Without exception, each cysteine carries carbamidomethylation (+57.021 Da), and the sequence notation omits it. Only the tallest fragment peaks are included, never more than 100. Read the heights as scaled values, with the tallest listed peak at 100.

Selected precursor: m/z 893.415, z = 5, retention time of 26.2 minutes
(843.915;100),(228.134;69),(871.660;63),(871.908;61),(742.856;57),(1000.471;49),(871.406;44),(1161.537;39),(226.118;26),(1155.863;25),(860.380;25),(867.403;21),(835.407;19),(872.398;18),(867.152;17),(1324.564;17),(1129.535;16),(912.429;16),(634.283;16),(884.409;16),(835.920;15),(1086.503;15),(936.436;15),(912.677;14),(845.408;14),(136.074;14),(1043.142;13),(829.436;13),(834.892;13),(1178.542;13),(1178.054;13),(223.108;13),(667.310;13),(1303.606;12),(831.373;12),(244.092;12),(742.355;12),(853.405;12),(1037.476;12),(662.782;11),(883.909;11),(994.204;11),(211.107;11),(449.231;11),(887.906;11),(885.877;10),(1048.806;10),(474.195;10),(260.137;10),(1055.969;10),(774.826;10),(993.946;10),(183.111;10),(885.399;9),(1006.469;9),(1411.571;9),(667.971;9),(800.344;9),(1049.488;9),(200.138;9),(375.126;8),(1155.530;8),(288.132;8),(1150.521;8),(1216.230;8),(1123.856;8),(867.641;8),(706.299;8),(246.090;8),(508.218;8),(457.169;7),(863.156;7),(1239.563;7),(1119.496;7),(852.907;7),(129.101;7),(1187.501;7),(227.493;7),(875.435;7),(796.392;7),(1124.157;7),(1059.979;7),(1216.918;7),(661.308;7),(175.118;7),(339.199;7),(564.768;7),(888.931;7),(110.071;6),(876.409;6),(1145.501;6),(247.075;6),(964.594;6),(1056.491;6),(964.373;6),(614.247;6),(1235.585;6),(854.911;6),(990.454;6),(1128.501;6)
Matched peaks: 449.231 = y4, 614.247 = y10++, 1324.564 = y11 +P, 662.782 = y11++, 1411.571 = y12 +S, 706.299 = y12++, 774.826 = y13++ +H, 831.373 = y14++ +I, 887.906 = y15++ +I, 1000.471 = y17++ +PQ, 667.310 = y17+++, 1128.501 = y19++ +QQ, 1178.054 = y20++ +V, 1048.806 = y26+++, 1086.503 = y27+++ +I, 1161.537 = y29+++ +PQ, 228.134 = b2 +LN, 474.195 = b4 +MD, 1178.542 = b29+++, 129.101 = y1-H2O, 912.429 = y8-H2O, 1055.969 = y18-NH3++, 1119.496 = y19-H2O++, 211.107 = b2-NH3, 457.169 = b4-NH3, 964.373 = b8-NH3, 200.138 = a2, 339.199 = int PQI, 110.071 = Imm-H, 136.074 = Imm-Y
Proposed peptide: LNMDQESYPQIQCNHHIVQQPQIIHSPHCEQSHSSQK, fairly high
Chemical formula: C187H288N60O62S3; Calculated mass: 4462.0390 Da; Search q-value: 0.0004; Protein's organism: Bos taurus; Precursor neutral mass: 4462.039 Da

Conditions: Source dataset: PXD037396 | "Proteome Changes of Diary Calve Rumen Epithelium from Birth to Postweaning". Taxon: Bos taurus. Sample details: strain: Holstein; material: rumen epithelium. Proteolytic enzyme: trypsin. The peptide ions were fragmented by HCD; the mass spectrometer was Q Exactive HF.